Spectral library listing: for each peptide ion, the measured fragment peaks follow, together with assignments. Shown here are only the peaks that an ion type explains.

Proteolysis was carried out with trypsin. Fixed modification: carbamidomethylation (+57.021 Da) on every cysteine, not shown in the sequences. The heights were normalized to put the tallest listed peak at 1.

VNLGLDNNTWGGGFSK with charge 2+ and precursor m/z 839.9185
120.08: 0.296 <immonium F>;
129.10: 0.522 <y(1)-H2O>;
130.09: 0.171 <y(1)-NH3>;
147.11: 0.274 <y(1)>;
159.09: 0.243 <immonium W>;
200.14: 0.159 <internal NL-CO>;
214.12: 1.000 <b(2)>;
228.13: 0.180 <internal NL>;
234.14: 0.205 <y(2)>;
285.16: 0.174 <internal NLG>;
495.26: 0.164 <y(5)>;
552.28: 0.471 <y(6)>;
738.36: 0.286 <y(7)>;
953.45: 0.204 <y(9)>;
1067.49: 0.322 <y(10)>;
1182.51: 0.464 <y(11)>;
1295.61: 0.180 <y(12)>;
1352.62: 0.460 <y(13)>;
1465.70: 0.152 <y(14)>
Confidence: 90%

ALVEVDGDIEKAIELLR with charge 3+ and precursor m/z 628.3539
157.13: 1.000 <a(2)>;
175.12: 0.288 <y(1)>;
185.13: 0.883 <b(2)>;
185.16: 0.171 <internal LV-CO>;
201.12: 0.814 <internal VE-CO>;
213.16: 0.102 <internal LV>;
229.12: 0.522 <internal VE>;
284.20: 0.146 <b(3)>;
288.08: 0.083 <internal DGD>;
530.33: 0.163 <y(4)>;
542.84: 0.103 <y(9)²⁺>;
643.42: 0.151 <y(5)>;
686.38: 0.443 <y(12)²⁺>;
714.45: 0.314 <y(6)>;
735.91: 0.780 <y(13)²⁺>;
791.43: 0.317 <y(14)-H2O²⁺>;
800.43: 0.810 <y(14)²⁺>;
842.55: 0.228 <y(7)>;
849.97: 0.707 <y(15)²⁺>;
971.59: 0.310 <y(8)>;
1084.67: 0.115 <y(9)>;
1256.71: 0.097 <y(11)>;
1371.74: 0.124 <y(12)>
Confidence: 99%